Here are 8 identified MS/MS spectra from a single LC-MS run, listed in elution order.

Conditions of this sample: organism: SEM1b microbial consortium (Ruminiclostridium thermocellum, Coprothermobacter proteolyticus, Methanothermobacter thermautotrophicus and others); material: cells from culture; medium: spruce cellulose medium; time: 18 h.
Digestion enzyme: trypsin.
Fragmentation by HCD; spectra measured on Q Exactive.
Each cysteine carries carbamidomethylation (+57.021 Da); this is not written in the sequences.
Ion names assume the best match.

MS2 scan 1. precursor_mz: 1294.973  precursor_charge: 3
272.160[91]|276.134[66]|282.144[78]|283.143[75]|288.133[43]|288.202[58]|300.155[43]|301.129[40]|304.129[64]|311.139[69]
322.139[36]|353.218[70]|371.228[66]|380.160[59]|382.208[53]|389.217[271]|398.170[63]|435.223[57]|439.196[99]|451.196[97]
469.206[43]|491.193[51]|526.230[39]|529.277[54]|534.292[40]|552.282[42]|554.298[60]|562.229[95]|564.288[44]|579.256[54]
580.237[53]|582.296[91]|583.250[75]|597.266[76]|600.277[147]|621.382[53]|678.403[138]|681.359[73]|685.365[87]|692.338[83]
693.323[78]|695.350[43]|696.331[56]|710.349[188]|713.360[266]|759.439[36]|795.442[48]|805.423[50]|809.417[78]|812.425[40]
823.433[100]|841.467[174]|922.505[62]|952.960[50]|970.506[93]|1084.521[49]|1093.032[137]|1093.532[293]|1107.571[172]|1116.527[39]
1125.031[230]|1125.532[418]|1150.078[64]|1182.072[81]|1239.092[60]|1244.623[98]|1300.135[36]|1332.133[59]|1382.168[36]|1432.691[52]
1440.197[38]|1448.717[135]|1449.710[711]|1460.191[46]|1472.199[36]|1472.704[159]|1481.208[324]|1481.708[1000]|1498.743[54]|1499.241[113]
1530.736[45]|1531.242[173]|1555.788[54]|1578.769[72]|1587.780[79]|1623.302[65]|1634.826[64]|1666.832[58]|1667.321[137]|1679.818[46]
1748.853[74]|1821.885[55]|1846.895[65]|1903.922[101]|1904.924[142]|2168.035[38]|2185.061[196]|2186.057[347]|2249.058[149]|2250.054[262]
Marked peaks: 1481.708 -> y26++ isotope; 1125.532 -> y20++ isotope; 2186.057 -> y20-CH4SO+ isotope; 1481.208 -> y26++; 1093.532 -> y20-CH4SO++ isotope; 389.217 -> b3+; 713.360 -> int(PTTWNI); 2250.054 -> y20+ isotope; 1125.031 -> y20++; 2185.061 -> y20-CH4SO+; 710.349 -> b6+; 841.467 -> y7+; 1107.571 -> y9+; 1472.704 -> y26-NH3++; 2249.058 -> y20+; 600.277 -> int(PTTWN); 1904.924 -> y17+ isotope; 678.403 -> y6+; 1093.032 -> y20-CH4SO++; 1448.717 -> y12+; 1499.241 -> y27-CH4SO++ isotope; 1903.922 -> y17+; 823.433 -> b7+; 439.196 -> int(QFY); 1244.623 -> y10+; 970.506 -> y8+; 272.160 -> int(SAL); 692.338 -> b6-H2O+; 282.144 -> int(PTT-H2O); 693.323 -> b6-NH3+; 1578.769 -> y28-NH3++; 371.228 -> int(SALV); 1846.895 -> y16+; 304.129 -> int(YSA-H2O); 398.170 -> int(FYS); 922.505 -> b8+; 380.160 -> int(FYS-H2O); 288.202 -> y2+; 435.223 -> int(YSAL); 1498.743 -> y27-CH4SO++; 621.382 -> y5+; 1432.691 -> y25++; 805.423 -> b7-H2O+; 795.442 -> a7+; 1530.736 -> y27++; 469.206 -> int(FYSA); 300.155 -> int(PTT); 552.282 -> b4+; 1116.527 -> y20-NH3++; 526.230 -> int(QFYS); 322.139 -> int(YSA); 1472.199 -> y26-H2O++; 1382.168 -> y24++
Candidate: IQFYSALVPTTWNIPTM(+15.99)GPATEGFHHEYGPHVIR
Match probability: 99%
Elemental formula: C180H260N46O49S
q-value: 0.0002

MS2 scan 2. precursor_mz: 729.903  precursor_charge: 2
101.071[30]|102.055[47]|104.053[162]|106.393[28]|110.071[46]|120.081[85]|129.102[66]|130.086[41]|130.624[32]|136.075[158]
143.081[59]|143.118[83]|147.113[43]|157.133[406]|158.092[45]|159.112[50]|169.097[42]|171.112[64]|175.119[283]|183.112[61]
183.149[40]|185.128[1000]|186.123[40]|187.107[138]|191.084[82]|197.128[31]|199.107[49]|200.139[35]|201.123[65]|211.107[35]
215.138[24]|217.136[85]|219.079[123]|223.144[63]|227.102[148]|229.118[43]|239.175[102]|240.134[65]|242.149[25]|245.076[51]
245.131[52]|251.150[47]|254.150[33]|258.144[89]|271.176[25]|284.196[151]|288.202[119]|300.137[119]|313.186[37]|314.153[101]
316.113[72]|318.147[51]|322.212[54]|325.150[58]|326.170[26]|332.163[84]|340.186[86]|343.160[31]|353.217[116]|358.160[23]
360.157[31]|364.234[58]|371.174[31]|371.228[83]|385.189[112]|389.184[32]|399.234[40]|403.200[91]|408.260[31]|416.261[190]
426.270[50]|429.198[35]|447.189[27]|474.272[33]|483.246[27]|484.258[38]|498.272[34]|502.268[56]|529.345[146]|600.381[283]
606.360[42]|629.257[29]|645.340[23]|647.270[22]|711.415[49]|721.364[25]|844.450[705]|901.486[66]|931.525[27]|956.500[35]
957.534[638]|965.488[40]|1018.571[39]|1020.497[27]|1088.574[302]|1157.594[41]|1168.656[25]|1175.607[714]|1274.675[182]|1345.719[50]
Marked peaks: 185.128 -> b2+; 1175.607 -> y10+; 844.450 -> y7+; 957.534 -> y8+; 157.133 -> a2+; 1088.574 -> y9+; 600.381 -> y5+; 175.119 -> y1+; 416.261 -> y3+; 1274.675 -> y11+; 104.053 -> M immonium; 284.196 -> b3+; 529.345 -> y4+; 187.107 -> int(VS); 219.079 -> int(SM); 300.137 -> int(VSM-H2O); 288.202 -> y2+; 353.217 -> b4-H2O+; 314.153 -> int(SML-H2O); 258.144 -> int(AVS); 217.136 -> int(ML-CO); 332.163 -> int(SML); 371.228 -> b4+; 143.118 -> int(AV-CO); 191.084 -> int(SM-CO); 316.113 -> int(DEA); 240.134 -> int(AVS-H2O); 201.123 -> int(LD-CO); 171.112 -> int(AV); 502.268 -> b5+; 245.131 -> int(ML); 245.076 -> int(DE); 318.147 -> int(VSM); 159.112 -> int(VS-CO); 426.270 -> int(AIQL); 1345.719 -> y12+; 711.415 -> y6-H2O+; 102.055 -> E immonium; 158.092 -> y1-NH3+; 229.118 -> int(LD); 169.097 -> int(VS-H2O); 1157.594 -> y10-H2O+; 399.234 -> y3-NH3+; 484.258 -> b5-H2O+; 313.186 -> int(AIQ); 429.198 -> int(LDEA); 474.272 -> a5+; 389.184 -> int(AVSM); 360.157 -> int(MLD); 101.071 -> Q immonium; 447.189 -> int(SMLD); 271.176 -> y2-NH3+; 242.149 -> int(IQ); 358.160 -> int(LDE)
Candidate: LAVSMLDEAIQLR
Match probability: 99%
Elemental formula: C63H111N17O20S
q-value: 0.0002

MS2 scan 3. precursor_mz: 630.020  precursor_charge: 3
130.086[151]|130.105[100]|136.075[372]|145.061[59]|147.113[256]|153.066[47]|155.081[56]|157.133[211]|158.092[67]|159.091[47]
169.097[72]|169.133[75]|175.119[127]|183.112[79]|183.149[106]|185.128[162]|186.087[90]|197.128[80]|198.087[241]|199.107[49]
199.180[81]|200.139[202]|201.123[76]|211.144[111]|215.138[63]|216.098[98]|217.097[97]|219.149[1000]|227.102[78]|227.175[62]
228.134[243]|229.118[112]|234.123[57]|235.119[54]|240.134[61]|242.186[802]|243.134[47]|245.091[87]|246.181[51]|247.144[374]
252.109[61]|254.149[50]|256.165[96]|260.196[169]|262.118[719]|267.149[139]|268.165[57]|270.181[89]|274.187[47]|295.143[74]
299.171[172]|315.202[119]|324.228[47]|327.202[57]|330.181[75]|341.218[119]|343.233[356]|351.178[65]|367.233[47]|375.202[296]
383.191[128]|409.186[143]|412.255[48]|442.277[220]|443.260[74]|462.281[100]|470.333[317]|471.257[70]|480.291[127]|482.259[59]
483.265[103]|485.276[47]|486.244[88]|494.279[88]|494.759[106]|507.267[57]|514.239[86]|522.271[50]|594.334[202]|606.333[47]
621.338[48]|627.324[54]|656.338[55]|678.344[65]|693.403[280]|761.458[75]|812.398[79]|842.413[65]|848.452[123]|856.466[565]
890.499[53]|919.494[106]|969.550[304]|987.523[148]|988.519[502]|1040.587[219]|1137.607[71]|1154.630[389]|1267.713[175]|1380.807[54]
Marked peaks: 219.149 -> a2+; 856.466 -> y7+; 1154.630 -> y10+; 247.144 -> b2+; 136.075 -> Y immonium; 343.233 -> y3+; 969.550 -> y8+; 375.202 -> int(FNL); 693.403 -> y6+; 147.113 -> y1+; 1040.587 -> y9+; 594.334 -> y5+; 1267.713 -> y11+; 299.171 -> int(LNA); 130.086 -> y1-NH3+; 409.186 -> int(FFN); 480.291 -> y4+; 341.218 -> int(NLL); 919.494 -> b8+; 462.281 -> y4-H2O+; 514.239 -> int(YVNH); 1137.607 -> y10-NH3+; 351.178 -> int(VNH); 1380.807 -> y12+; 246.181 -> y2+; 522.271 -> int(FFNL); 621.338 -> b5+; 412.255 -> int(LLNA); 485.276 -> y8++
Candidate: VFFNLLNALYVNHPVK
Match probability: 99%
Elemental formula: C92H138N22O21
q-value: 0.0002

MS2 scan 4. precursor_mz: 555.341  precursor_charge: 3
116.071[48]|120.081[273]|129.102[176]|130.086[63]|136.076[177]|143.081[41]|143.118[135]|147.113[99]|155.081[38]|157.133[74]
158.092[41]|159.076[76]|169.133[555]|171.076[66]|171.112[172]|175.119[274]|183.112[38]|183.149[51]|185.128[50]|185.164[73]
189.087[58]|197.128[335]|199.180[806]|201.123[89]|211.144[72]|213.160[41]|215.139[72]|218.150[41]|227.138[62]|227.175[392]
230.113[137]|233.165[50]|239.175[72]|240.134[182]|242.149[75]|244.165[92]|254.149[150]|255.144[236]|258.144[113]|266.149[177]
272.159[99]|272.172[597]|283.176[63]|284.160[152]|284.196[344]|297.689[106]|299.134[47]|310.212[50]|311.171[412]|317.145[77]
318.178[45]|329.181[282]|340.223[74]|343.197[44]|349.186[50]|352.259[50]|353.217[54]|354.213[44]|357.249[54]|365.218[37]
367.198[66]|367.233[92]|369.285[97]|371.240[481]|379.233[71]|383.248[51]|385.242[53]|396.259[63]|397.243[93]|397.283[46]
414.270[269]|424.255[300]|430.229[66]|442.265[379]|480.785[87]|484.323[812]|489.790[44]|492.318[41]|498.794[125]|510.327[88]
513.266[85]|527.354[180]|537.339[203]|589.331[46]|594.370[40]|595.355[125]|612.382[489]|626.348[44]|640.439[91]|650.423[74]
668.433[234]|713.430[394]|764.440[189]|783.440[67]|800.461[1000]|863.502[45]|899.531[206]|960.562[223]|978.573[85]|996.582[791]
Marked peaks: 800.461 -> y7+; 484.323 -> y4+; 199.180 -> a2+; 996.582 -> y9+; 272.172 -> y2+; 169.133 -> int(PV-CO); 612.382 -> y5+; 371.240 -> y3+; 713.430 -> y6+; 227.175 -> b2+; 442.265 -> int(TQIV); 284.196 -> b3+; 197.128 -> int(PV); 329.181 -> int(GLSA); 175.119 -> y1+; 255.144 -> y2-NH3+; 668.433 -> b7+; 899.531 -> y8+; 537.339 -> b6-H2O+; 240.134 -> int(GLS-H2O); 266.149 -> int(PVS-H2O); 171.112 -> int(LG); 284.160 -> int(PVS); 254.149 -> int(LSA-H2O); 230.113 -> int(TQ); 143.118 -> int(LG-CO); 498.794 -> y9++; 595.355 -> y5-NH3+; 258.144 -> int(GLS); 272.159 -> int(LSA); 369.285 -> a4+; 397.243 -> int(LPVS); 640.439 -> a7+; 201.123 -> int(LS); 513.266 -> int(PVSTQ); 978.573 -> y9-H2O+; 317.145 -> int(STQ); 159.076 -> int(SA); 242.149 -> int(QI); 157.133 -> int(AL-CO); 650.423 -> b7-H2O+; 185.164 -> int(IV-CO); 211.144 -> int(LP); 783.440 -> y7-NH3+; 171.076 -> int(ST-H2O); 430.229 -> int(STQI); 189.087 -> int(ST); 385.242 -> int(LSAL); 183.149 -> int(LP-CO); 185.128 -> int(AL); 310.212 -> int(LPV); 299.134 -> int(STQ-H2O); 397.283 -> b4+; 489.790 -> y9-H2O++; 354.213 -> y3-NH3+; 343.197 -> int(TQI); 626.348 -> int(PVSTQI); 213.160 -> int(IV); 158.092 -> y1-NH3+; 183.112 -> int(LS-H2O)
Candidate: ILGLSALPVSTQIVPR
Match probability: 99%
Elemental formula: C76H134N20O21
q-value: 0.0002

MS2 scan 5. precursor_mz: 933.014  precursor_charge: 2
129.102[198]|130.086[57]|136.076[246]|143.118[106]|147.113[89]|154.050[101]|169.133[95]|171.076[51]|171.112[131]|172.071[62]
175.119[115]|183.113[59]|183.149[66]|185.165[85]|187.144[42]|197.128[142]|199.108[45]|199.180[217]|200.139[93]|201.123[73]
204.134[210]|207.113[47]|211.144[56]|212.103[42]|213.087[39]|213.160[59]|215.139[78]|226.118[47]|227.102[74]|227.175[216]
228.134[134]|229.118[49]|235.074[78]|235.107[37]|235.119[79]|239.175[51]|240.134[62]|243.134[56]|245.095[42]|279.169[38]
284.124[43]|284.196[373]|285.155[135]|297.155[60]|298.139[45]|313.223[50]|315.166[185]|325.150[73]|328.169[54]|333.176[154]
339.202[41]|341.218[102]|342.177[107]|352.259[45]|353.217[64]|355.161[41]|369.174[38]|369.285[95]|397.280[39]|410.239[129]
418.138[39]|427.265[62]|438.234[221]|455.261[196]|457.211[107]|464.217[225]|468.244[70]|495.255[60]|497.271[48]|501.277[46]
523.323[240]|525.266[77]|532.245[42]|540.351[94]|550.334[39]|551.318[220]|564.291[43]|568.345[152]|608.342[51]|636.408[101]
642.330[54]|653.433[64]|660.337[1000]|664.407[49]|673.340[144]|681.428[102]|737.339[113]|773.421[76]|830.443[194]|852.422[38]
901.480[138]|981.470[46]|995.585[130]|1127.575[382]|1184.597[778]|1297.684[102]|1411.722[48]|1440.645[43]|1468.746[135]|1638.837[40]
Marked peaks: 660.337 -> y6+; 1184.597 -> y12+; 1127.575 -> y11+; 284.196 -> b3+; 464.217 -> y4+; 551.318 -> b6-NH3+; 199.180 -> a2+; 227.175 -> b2+; 204.134 -> y2+; 129.102 -> y1-H2O+; 830.443 -> y8+; 315.166 -> y3-H2O+; 333.176 -> y3+; 568.345 -> b6+; 197.128 -> int(PV); 901.480 -> y9+; 1468.746 -> y15+; 285.155 -> int(LGN); 228.134 -> int(NI); 171.112 -> int(LG); 457.211 -> int(PVME); 342.177 -> int(GLGN); 143.118 -> int(LG-CO); 1297.684 -> y13+; 681.428 -> b7+; 341.218 -> int(LGLG); 369.285 -> a4+; 169.133 -> int(PV-CO); 540.351 -> a6+; 200.139 -> int(NI-CO); 147.113 -> y1+; 773.421 -> y7+; 227.102 -> int(PE); 468.244 -> int(PEAGL); 183.149 -> int(LP-CO); 653.433 -> a7+; 172.071 -> int(GN); 130.086 -> y1-NH3+; 211.144 -> int(LP); 642.330 -> y6-H2O+; 328.169 -> int(PVM); 664.407 -> b7-NH3+; 1411.722 -> y14+; 199.108 -> int(PE-CO); 298.139 -> int(PEA); 284.124 -> int(GPE); 564.291 -> y11++; 339.202 -> int(AGLP); 355.161 -> int(GPEA); 1638.837 -> y17+; 397.280 -> b4+; 550.334 -> b6-H2O+
Candidate: ILGLGNIGPEAGLPVMEGK
Match probability: 99%
Elemental formula: C83H141N21O25S
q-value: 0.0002

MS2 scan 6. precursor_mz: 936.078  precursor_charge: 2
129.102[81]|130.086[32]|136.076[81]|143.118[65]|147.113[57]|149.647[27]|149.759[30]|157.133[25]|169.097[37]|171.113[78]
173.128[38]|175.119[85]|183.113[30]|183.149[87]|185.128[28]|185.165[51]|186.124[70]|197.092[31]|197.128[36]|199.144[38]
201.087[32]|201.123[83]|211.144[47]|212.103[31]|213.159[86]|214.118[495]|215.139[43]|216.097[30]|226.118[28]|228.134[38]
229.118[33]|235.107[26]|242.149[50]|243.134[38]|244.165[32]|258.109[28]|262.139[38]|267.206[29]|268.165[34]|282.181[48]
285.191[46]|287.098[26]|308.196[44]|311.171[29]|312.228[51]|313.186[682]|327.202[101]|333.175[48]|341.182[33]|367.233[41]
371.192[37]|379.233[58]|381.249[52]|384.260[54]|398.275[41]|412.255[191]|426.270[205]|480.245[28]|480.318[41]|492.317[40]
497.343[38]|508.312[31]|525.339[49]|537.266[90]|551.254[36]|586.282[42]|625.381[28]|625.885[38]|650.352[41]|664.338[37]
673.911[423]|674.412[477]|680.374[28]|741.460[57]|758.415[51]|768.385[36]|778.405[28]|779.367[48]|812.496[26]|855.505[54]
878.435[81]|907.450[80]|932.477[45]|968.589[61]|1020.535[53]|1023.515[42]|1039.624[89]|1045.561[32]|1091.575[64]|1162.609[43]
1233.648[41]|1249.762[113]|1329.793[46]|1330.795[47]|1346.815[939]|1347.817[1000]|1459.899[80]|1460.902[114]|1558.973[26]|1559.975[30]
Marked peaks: 1347.817 -> y13+ isotope; 1346.815 -> y13+; 313.186 -> b3+; 214.118 -> b2+; 674.412 -> y13++ isotope; 673.911 -> y13++; 426.270 -> int(NVVL); 412.255 -> b4+; 1460.902 -> y14+ isotope; 1249.762 -> y12+; 1039.624 -> y10+; 183.149 -> int(LP-CO); 213.159 -> int(VL); 175.119 -> y1+; 201.123 -> int(VT); 1459.899 -> y14+; 186.124 -> a2+; 968.589 -> y9+; 379.233 -> int(PPIA); 741.460 -> y7+; 384.260 -> a4+; 855.505 -> y8+; 185.165 -> int(VL-CO); 312.228 -> int(VVL); 525.339 -> b5+; 282.181 -> int(PIA); 211.144 -> int(LP); 1330.795 -> y13-NH3+ isotope; 285.191 -> a3+; 1329.793 -> y13-NH3+; 308.196 -> int(LPP); 215.139 -> int(TI); 492.317 -> int(PPIAL); 173.128 -> int(VT-CO); 497.343 -> a5+; 625.885 -> y12++ isotope; 228.134 -> int(LN); 199.144 -> int(VV); 197.128 -> int(PV); 197.092 -> b2-NH3+; 508.312 -> b5-NH3+; 1559.975 -> y15+ isotope; 183.113 -> int(VT-H2O); 185.128 -> int(IA); 625.381 -> y12++; 1558.973 -> y15+; 157.133 -> int(IA-CO)
Candidate: VNVVLPPIALNGPVVTIR
Match probability: 99%
Elemental formula: C87H151N23O22
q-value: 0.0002

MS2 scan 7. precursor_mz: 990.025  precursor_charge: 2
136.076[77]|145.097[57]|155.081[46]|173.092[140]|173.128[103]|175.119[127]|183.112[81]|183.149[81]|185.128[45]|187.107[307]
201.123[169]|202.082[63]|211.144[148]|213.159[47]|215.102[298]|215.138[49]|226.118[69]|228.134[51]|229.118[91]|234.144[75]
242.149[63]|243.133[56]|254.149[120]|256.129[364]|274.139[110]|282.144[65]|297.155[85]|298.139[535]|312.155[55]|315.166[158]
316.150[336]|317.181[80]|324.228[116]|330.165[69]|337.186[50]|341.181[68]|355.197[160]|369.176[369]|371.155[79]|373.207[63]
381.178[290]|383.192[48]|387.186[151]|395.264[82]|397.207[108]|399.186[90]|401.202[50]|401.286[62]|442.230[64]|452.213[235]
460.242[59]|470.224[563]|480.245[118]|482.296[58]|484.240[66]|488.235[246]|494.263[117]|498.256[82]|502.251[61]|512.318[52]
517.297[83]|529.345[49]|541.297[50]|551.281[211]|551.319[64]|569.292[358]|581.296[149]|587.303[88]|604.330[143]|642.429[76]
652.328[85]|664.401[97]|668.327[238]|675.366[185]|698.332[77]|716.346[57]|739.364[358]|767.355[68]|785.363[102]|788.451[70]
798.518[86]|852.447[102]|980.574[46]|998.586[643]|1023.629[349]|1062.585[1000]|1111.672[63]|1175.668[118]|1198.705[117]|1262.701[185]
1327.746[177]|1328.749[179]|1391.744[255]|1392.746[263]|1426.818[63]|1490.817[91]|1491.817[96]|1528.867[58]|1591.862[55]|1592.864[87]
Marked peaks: 1062.585 -> y10+; 998.586 -> y10-CH4SO+; 470.224 -> b5-H2O+; 298.139 -> b3-H2O+; 369.176 -> b4-H2O+; 256.129 -> int(TAT-H2O); 739.364 -> y7+; 569.292 -> b6-H2O+; 316.150 -> b3+; 187.107 -> a2+; 215.102 -> b2+; 381.178 -> y3+; 1392.746 -> y13+ isotope; 1391.744 -> y13+; 488.235 -> b5+; 668.327 -> y6+; 1262.701 -> y12+; 675.366 -> y7-CH4SO+; 1328.749 -> y13-CH4SO+ isotope; 1327.746 -> y13-CH4SO+; 201.123 -> int(VT); 387.186 -> b4+; 581.296 -> y5+; 211.144 -> int(LP); 604.330 -> y6-CH4SO+; 173.092 -> int(TA); 1175.668 -> y11+; 1198.705 -> y12-CH4SO+; 494.263 -> y4+; 324.228 -> int(LPL); 274.139 -> int(TAT); 173.128 -> int(VT-CO); 785.363 -> b8-H2O+; 852.447 -> y8+; 1491.817 -> y14+ isotope; 1490.817 -> y14+; 229.118 -> int(VE); 587.303 -> b6+; 1592.864 -> y15+ isotope; 517.297 -> y5-CH4SO+; 395.264 -> int(PLIA); 183.149 -> int(LP-CO); 183.112 -> int(VT-H2O); 317.181 -> y3-CH4SO+; 698.332 -> b7-H2O+; 234.144 -> y2+; 788.451 -> y8-CH4SO+; 330.165 -> int(TVE); 1426.818 -> y14-CH4SO+; 1111.672 -> y11-CH4SO+; 373.207 -> int(VTAT); 460.242 -> a5+; 482.296 -> int(PLIAS); 716.346 -> b7+; 145.097 -> int(TA-CO); 312.155 -> int(TVE-H2O); 1591.862 -> y15+; 401.202 -> int(ATVE); 155.081 -> int(TA-H2O); 185.128 -> int(IA)
Candidate: DVTATVESLPLIASSIM(+15.99)SK with an M+1 precursor
Match probability: 90%
Elemental formula: C85H148N20O31S

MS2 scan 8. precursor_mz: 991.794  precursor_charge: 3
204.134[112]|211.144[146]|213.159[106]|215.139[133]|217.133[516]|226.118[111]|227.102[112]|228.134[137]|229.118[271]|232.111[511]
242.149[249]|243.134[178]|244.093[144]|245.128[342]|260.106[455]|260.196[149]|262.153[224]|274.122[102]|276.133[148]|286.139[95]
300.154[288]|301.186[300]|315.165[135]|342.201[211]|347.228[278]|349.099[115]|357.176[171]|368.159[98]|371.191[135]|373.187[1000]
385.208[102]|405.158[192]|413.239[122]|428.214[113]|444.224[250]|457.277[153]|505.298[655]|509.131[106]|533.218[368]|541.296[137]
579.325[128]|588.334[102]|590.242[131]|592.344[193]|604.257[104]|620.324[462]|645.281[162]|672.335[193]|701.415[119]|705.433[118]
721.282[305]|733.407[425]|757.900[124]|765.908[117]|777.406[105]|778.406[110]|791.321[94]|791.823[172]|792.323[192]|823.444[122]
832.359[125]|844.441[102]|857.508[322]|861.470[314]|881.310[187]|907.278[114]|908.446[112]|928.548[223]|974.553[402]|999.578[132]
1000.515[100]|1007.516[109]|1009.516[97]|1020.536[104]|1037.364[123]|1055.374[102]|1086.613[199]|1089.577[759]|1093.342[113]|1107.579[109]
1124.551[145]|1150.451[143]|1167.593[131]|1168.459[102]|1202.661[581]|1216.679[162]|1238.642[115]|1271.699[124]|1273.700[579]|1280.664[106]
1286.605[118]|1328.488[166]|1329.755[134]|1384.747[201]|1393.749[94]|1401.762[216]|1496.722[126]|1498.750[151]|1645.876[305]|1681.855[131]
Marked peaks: 373.187 -> b3+; 1089.577 -> y10+; 505.298 -> y5+; 1202.661 -> y11+; 1273.700 -> y12+; 217.133 -> int(PF-CO); 232.111 -> a2+; 620.324 -> y6+; 260.106 -> b2+; 733.407 -> y7+; 974.553 -> y9+; 533.218 -> b4+; 245.128 -> int(PF); 861.470 -> y8+; 721.282 -> b6+; 1645.876 -> y15+; 300.154 -> int(ALD); 347.228 -> y3+; 229.118 -> int(LD); 444.224 -> int(PFQA); 242.149 -> int(LQ); 1401.762 -> y13+; 342.201 -> int(LDL); 672.335 -> int(PFQALD); 405.158 -> int(CPF); 881.310 -> b7+; 357.176 -> int(DLQ); 1328.488 -> b11+; 260.196 -> y2+; 276.133 -> int(FQ); 1150.451 -> b10-H2O+; 590.242 -> b5+; 1037.364 -> b9-H2O+; 413.239 -> int(ALDL); 823.444 -> y15++; 765.908 -> y14-H2O++; 349.099 -> int(CGM); 428.214 -> int(QALD); 213.159 -> int(VL); 509.131 -> int(CGMC); 274.122 -> int(LC); 844.441 -> y8-NH3+; 1168.459 -> b10+; 1055.374 -> b9+; 286.139 -> int(IDG)
Candidate: CVLCGMCSSICPFQALDLQIDGTSIK
Match probability: 99%
Elemental formula: C124H205N33O41S5
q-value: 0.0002